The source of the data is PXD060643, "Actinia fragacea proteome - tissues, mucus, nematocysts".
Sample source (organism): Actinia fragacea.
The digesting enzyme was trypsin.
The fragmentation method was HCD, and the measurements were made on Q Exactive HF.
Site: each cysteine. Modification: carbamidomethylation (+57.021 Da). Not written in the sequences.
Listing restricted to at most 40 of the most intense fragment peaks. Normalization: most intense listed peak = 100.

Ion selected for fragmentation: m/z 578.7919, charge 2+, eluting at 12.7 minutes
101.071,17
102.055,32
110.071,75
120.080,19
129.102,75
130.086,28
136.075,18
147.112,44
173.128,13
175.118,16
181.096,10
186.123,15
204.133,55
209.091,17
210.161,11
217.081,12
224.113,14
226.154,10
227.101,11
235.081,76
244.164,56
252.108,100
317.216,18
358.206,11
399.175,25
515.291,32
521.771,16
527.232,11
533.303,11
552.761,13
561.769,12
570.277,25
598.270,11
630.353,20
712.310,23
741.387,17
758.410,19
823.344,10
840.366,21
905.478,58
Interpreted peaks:
147.112	y1+ +K
204.133	y2+ +G
317.216	y3+ +L
630.353	y6+ +ANQ
758.410	y7+ +Q
905.478	y8+ +F
521.771	y9++ +H
252.108	b2+ +NH
399.175	b3+ +F
527.232	b4+ +Q
598.270	b5+ +A
712.310	b6+ +N
840.366	b7+ +Q
129.102	y1-H2O+
130.086	y1-NH3+
186.123	y2-H2O+
741.387	y7-NH3+
235.081	b2-NH3+
823.344	b7-NH3+
224.113	a2+
570.277	precursor-NH3++
101.071	immonium Q
110.071	immonium H
120.080	immonium F
Peptide candidates: {"NHFQANQLGK": "very strong, 99%"}
Mods: none; Molecular formula: C50H77N17O15; Theoretical neutral mass: 1155.5785 Da; Error: -8.0 ppm; Matched intensity: 74%; Backbone bonds with an ion: 9 of 9; Neutral mass: 1155.569 Da